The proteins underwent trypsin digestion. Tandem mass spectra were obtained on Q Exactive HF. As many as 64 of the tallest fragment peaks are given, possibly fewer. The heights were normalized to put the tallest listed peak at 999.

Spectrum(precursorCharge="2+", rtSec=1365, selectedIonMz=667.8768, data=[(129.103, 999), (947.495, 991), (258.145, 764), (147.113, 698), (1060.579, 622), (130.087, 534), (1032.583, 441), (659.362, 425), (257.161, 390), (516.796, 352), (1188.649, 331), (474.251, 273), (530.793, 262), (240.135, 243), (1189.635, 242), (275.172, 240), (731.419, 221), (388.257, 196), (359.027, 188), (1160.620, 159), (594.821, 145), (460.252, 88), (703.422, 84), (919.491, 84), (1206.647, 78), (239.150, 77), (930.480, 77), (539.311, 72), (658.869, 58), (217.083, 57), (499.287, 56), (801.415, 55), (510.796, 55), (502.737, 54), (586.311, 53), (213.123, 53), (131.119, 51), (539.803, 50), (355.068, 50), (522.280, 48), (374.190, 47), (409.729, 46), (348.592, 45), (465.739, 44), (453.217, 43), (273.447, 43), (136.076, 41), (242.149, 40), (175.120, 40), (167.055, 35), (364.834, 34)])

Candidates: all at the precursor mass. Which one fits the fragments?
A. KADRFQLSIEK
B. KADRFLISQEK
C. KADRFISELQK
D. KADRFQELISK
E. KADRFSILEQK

Pick C, KADRFISELQK. The counts of b and y ions that match are 5 for A, 6 for B, 12 for C, 5 for D and 9 for E.

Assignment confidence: 99%
Identified fragments: 129.103 is y1-H2O+, 130.087 is y1-NH3+, 147.113 is y1+, 217.083 is SE internal, 242.149 is LQ internal, 257.161 is y2-H2O+, 258.145 is y2-NH3+, 275.172 is y2+, 388.257 is y3+, 409.729 is b7++, 465.739 is b8-NH3++, 474.251 is b8++, 499.287 is y4-H2O+, 510.796 is y8++, 522.280 is b9-NH3++, 530.793 is b9++, 594.821 is b10++, 658.869 is parent-H2O++, 659.362 is parent-NH3++, 703.422 is a6+, 731.419 is b6+, 947.495 is b8+, 1032.583 is a9+, 1060.579 is b9+, 1206.647 is y10+